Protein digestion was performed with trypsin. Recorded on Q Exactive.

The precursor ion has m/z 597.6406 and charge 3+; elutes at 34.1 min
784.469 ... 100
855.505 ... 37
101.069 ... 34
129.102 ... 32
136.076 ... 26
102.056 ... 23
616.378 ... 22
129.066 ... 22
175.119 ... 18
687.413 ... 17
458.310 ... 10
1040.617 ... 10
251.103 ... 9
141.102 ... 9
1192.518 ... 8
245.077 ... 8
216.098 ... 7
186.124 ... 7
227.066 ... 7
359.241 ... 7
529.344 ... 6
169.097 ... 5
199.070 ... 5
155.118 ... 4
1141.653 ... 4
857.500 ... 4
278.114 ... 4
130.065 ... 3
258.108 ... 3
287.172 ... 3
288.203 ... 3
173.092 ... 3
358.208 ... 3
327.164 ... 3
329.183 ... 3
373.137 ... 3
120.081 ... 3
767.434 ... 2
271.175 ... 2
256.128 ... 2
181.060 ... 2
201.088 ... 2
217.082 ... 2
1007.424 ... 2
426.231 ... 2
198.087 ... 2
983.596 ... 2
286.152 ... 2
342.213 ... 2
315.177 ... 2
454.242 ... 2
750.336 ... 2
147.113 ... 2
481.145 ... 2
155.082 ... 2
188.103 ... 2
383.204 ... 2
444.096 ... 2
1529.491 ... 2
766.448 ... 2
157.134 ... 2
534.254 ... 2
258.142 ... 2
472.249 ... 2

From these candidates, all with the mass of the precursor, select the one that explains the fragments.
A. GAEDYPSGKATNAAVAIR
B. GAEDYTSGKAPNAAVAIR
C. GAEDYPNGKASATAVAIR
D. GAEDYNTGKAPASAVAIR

D, which is GAEDYNTGKAPASAVAIR.

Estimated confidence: 0.99
Marked peaks: Imm-E (102.056); b2 (129.066); Imm-Y (136.076); int AP-CO (141.102); int AP (169.097); int AE-CO (173.092); y1 (175.119); int GK (186.124); int NT-CO (188.103); int NT-H2O (198.087); int AE (201.088); int NT (216.098); int ED-CO (217.082); int ED-H2O (227.066); int ED (245.077); int PAS (256.128); b3 (258.108); int SAV (258.142); y2-NH3 (271.175); int YN (278.114); int TGK (287.172); y2 (288.203); int APAS (327.164); int ASAV (329.183); y3-NH3 (342.213); int TGKA (358.208); y3 (359.241); b4 (373.137); int PASAV (426.231); y4 (458.310); y5 (529.344); y6 (616.378); y7 (687.413); y8-H2O (766.448); y8-NH3 (767.434); y8 (784.469); y9 (855.505); y10 (983.596); y11 (1040.617); y12 (1141.653)